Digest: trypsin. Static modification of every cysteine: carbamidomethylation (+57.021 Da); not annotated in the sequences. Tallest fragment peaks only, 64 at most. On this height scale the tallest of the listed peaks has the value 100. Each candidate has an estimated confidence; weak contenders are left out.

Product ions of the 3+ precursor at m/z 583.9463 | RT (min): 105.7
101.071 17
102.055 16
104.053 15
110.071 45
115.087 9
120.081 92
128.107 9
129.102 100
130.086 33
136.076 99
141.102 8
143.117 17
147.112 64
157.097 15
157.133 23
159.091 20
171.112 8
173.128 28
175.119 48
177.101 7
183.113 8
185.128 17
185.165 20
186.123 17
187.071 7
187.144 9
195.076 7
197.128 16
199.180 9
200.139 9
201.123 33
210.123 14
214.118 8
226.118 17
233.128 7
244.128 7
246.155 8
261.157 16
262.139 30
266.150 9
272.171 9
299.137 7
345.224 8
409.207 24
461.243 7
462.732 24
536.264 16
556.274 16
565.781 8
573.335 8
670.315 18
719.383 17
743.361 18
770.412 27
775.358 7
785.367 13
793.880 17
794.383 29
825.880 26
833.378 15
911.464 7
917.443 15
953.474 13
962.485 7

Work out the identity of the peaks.
102.055 = imm(E) | 104.053 = imm(M) | 120.081 = imm(F) | 129.102 = y1-H2O | 130.086 = y1-NH3 | 136.076 = imm(Y) | 147.112 = y1 | 173.128 = a2 | 183.113 = b2-H2O | 187.071 = GE internal | 201.123 = b2 | 244.128 = y2-H2O | 262.139 = y2 | 409.207 = y3 | 556.274 = y4 | 670.315 = y5 | 743.361 = y12-CH4SO++ | 770.412 = b7 | 775.358 = y12++ | 793.880 = y13-CH4SO++ | 794.383 = y13-CH4SO++ isotope | 825.880 = y13++ | 833.378 = y6 | 917.443 = b8

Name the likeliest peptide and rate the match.
VTLRGENM[Oxidation]YNFFDK
Posterior probability: 99%

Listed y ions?
y1, y2, y3, y4, y5, y6, y12 and y13.

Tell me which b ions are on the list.
b2, b7 and b8.